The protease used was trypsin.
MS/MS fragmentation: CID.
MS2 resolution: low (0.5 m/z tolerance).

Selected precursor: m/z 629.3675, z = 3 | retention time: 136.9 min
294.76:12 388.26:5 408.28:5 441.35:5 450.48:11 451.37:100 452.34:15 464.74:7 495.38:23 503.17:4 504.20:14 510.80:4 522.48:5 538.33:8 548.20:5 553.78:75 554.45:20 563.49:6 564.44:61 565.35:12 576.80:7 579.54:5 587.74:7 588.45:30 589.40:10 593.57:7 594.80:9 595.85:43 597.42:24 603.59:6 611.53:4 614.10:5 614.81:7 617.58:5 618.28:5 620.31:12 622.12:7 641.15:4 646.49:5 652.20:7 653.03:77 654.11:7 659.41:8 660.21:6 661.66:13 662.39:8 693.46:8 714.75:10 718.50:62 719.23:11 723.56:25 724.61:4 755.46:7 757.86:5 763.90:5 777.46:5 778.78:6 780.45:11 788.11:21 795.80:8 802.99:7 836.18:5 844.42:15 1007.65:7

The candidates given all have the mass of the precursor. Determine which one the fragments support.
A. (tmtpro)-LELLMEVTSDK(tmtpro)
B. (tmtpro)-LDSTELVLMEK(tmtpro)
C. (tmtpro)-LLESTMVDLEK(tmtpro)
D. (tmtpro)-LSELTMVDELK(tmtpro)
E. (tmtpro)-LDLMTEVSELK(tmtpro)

E, i.e. (tmtpro)-LDLMTEVSELK(tmtpro). Matched b and y ions: 4 for A, 2 for B, 4 for C, 3 for D and 7 for E.

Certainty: high, 99%
Peak labels: 451.37: y1; 452.34: y1 M+1; 495.38: b6-H2O^2; 504.20: b6^2; 553.78: b7^2; 564.44: y2; 565.35: y2 M+1; 588.45: b8-H2O^2; 597.42: b8^2; 646.49: b3; 653.03: b9-H2O^2; 693.46: y3; 718.50: b10^2; 777.46: b4; 780.45: y4; 1007.65: b6